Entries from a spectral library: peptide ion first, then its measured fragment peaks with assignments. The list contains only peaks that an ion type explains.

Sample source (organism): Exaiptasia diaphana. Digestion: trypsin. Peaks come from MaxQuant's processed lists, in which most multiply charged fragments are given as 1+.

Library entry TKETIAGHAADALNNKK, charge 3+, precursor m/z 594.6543
1552.811 = 7 = y15,
1534.796 = 6 = y15-H2O,
1423.769 = 4 = y14,
1209.628 = 6 = y12,
1138.596 = 5 = y11,
1081.578 = 6 = y10,
944.517 = 15 = y9,
927.494 = 4 = y9-NH3,
873.480 = 14 = y8,
802.442 = 4 = y7,
687.417 = 9 = y6,
616.377 = 3 = y5,
503.293 = 5 = y4,
486.269 = 3 = y4-NH3,
419.725 = 2 = b8++,
389.251 = 3 = y3,
359.194 = 6 = b3,
357.189 = 2 = int. NNK,
337.162 = 2 = int. AGHA,
275.208 = 4 = y2,
266.125 = 5 = int. AGH,
230.151 = 9 = b2,
213.124 = 3 = b2-NH3,
212.140 = 4 = b2-H2O,
147.113 = 5 = y1,
130.087 = 5 = y1-NH3,
129.103 = 100 = y1-H2O,
110.072 = 21 = immonium H
Conf.: almost certain, 99%